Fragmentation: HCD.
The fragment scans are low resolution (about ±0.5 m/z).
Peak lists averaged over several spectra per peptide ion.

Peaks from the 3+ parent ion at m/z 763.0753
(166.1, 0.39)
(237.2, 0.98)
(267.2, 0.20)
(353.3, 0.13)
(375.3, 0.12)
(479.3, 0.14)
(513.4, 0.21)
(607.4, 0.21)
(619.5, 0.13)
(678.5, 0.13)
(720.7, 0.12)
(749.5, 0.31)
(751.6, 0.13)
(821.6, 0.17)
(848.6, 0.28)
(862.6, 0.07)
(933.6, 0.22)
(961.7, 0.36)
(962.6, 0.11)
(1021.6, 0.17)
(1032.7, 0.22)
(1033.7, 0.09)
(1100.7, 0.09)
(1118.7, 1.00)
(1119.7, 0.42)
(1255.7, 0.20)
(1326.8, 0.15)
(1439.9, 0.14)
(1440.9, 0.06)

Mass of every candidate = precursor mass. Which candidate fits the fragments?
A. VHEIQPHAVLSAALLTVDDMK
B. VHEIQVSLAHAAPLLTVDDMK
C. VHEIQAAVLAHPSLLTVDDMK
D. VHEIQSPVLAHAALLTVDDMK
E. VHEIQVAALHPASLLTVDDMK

C: VHEIQAAVLAHPSLLTVDDMK. Matched b and y fragment ions: 5 for A, 6 for B, 16 for C, 5 for D and 11 for E.

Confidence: 0.99
Interpreted peaks: [(237.2, "b2"), (375.3, "b7^2 or y3-H2O"), (479.3, "b4"), (607.4, "y5 or b5"), (619.5, "y11-H2O^2"), (678.5, "b6"), (720.7, "y13^2"), (749.5, "b7"), (821.6, "y7"), (848.6, "b8"), (933.6, "a9"), (961.7, "y18^2 or b9"), (1021.6, "y9"), (1032.7, "b10"), (1033.7, "b10 iso1"), (1100.7, "y10-H2O"), (1118.7, "y10"), (1119.7, "y10 iso1"), (1255.7, "y11"), (1326.8, "y12"), (1439.9, "y13"), (1440.9, "y13 iso1")]